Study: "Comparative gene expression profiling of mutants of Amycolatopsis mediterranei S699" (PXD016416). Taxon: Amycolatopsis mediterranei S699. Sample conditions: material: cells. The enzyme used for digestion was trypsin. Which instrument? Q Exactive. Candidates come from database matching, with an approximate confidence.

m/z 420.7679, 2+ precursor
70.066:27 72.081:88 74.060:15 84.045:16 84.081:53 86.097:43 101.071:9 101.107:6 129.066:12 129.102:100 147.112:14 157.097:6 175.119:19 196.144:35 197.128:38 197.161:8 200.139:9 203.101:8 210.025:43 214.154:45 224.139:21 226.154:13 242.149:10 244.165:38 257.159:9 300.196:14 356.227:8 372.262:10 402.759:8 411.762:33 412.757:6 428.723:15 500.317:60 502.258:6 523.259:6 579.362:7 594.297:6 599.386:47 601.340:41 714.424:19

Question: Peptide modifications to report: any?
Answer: No modification to report.

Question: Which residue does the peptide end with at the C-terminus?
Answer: Lysine (K)

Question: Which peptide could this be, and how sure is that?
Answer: QIVGAKPK (99%)

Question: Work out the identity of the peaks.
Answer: y1-H2O at 129.102; imm V at 72.081; y5 at 500.317; imm K-NH3 at 84.081; y6 at 599.386; a2 at 214.154; imm L/I at 86.097; y2 at 244.165; precursor-H2O++ at 411.762; imm P at 70.066; b2-H2O at 224.139; imm Q-NH3 at 84.045; y6++ at 300.196; y1 at 147.112; y2-H2O at 226.154; internal-GA at 129.066; b2 at 242.149; y3 at 372.262; a1 at 101.071; internal-AK at 200.139; internal-GAK at 257.159; internal-VGAK at 356.227; b6-H2O at 579.362; internal-VG at 157.097; imm K at 101.107

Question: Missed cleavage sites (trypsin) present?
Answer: The peptide contains none.